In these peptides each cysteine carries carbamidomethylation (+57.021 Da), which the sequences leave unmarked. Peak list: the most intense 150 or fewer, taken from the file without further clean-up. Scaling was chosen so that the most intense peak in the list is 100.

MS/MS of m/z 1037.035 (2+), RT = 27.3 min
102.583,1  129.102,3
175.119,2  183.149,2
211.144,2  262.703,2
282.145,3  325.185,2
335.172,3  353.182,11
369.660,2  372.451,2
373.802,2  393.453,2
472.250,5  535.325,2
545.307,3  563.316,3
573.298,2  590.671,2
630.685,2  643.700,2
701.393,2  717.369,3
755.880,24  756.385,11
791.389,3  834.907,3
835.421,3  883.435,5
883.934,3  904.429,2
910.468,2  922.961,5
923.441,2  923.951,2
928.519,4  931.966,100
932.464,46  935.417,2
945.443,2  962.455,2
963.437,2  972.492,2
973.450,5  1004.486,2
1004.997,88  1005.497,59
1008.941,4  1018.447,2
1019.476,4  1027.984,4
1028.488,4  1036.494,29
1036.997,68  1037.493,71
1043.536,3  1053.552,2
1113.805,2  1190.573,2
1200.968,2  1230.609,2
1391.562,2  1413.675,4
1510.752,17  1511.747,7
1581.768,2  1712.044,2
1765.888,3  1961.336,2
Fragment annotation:
m/z 175.119: y(1)
m/z 183.149: a(2)
m/z 211.144: b(2)
m/z 282.145: internal PPS
m/z 353.182: internal PPSA
m/z 472.250: y(4)
m/z 535.325: a(6)
m/z 545.307: b(6)-H2O
m/z 563.316: b(6)
m/z 573.298: y(5)
m/z 701.393: y(6)
m/z 755.880: y(14)++
m/z 756.385: y(14)++ 13C
m/z 791.389: y(15)++
m/z 834.907: y(16)++
m/z 883.435: y(17)++
m/z 883.934: y(17)++ 13C
m/z 922.961: y(18)-H2O++
m/z 923.441: y(18)-NH3++
m/z 923.951: y(18)-NH3++ 13C
m/z 928.519: y(8)
m/z 931.966: y(18)++
m/z 932.464: y(18)++ 13C
m/z 1043.536: y(9)
m/z 1413.675: y(13)
m/z 1510.752: y(14)
m/z 1511.747: y(14) 13C
m/z 1581.768: y(15)
m/z 1765.888: y(17)
Rank 1: PLPPSAPPSADDNIKTPAER
How sure: 0.99
Elemental formula: C90H145N25O31; Cleavages seen: 12 of 19

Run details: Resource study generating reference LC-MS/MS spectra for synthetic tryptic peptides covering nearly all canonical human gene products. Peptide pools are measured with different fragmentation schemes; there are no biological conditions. Recorded for this sample: run type: standard. Ions fragmented via HCD. Material: synthetic peptides.